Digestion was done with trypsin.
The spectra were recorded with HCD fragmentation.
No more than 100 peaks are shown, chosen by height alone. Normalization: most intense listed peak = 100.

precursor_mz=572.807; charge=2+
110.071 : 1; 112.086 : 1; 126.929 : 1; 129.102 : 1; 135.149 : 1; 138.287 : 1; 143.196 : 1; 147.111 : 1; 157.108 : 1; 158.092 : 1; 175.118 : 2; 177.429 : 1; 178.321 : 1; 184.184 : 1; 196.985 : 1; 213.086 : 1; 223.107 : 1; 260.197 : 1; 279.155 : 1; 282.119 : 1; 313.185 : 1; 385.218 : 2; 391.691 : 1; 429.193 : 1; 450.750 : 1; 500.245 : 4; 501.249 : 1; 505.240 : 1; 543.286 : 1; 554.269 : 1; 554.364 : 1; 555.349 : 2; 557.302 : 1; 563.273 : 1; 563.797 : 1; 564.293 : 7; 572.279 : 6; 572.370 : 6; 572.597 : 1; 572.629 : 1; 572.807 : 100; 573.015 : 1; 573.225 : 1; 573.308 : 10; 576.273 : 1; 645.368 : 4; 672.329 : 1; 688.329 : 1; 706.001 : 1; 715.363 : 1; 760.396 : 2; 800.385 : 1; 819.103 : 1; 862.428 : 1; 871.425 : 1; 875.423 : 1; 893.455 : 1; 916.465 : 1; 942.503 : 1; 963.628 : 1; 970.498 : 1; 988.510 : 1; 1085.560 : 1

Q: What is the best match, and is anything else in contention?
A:
  RLDDATQAVR (0.99)

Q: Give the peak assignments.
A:
572.81: precursor^2+
573.31: precursor^2+ iso1
564.29: precursor-17^2+
645.37: y6
500.25: b4
175.12: y1
760.40: y7
385.22: b3
970.50: b9
557.30: y5-17
871.43: b8
988.51: y9
563.80: precursor-18^2+
875.42: y8
942.50: a9
800.39: b7
501.25: b4 iso1
391.69: b7-18^2+
157.11: y1-18
279.16: y5-17^2+
672.33: b6
112.09: R-17 immonium
158.09: y1-17